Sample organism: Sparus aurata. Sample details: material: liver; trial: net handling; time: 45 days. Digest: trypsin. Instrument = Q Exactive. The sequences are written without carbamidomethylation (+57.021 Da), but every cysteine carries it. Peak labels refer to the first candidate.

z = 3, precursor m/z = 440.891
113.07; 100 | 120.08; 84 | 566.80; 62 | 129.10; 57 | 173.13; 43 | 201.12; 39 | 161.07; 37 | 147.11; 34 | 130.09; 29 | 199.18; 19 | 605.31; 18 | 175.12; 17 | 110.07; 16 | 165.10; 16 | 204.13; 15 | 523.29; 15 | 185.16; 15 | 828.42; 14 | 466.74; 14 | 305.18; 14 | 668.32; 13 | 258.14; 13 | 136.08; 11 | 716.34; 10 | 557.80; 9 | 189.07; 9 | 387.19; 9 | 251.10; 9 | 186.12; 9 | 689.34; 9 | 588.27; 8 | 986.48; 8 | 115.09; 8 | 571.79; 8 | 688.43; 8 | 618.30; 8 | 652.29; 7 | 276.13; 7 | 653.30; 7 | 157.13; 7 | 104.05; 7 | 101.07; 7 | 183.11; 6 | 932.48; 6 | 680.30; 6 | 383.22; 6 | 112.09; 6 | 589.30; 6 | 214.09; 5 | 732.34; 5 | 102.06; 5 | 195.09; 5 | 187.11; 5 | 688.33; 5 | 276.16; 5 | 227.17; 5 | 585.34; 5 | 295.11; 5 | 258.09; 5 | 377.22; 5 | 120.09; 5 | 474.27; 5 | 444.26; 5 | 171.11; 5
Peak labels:
| m/z | ion |
|---|---|
| 102.06 | imm E |
| 104.05 | imm M |
| 112.09 | imm R-NH3 |
| 129.10 | y1-H2O+ |
| 130.09 | y1-NH3+ |
| 147.11 | y1+ |
| 161.07 | a2+ |
| 186.12 | y2-H2O+ |
| 187.11 | y2-NH3+ |
| 189.07 | b2+ |
| 204.13 | y2+ |
| 258.09 | b3-H2O+ |
| 305.18 | y3+ |
| 444.26 | internal SISR |
| 466.74 | y9++ |
| 523.29 | y10++ |
| 557.80 | y11-H2O++ |
| 566.80 | y11++ |
| 689.34 | y7+ |
| 828.42 | y8-NH3+ |
| 932.48 | y9+ |
Best match: GMSISRPTGETGK (99%)
Elemental formula: C53H93N17O20S
Bonds covered: 7 of 12
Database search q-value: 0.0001
Protein match: Beta-1,4-galactosyltransferase (B4GALT1, A0A671TXN2)
Protein positions: 293-305
Organism: Sparus aurata
Precursor neutral mass: 1319.651 Da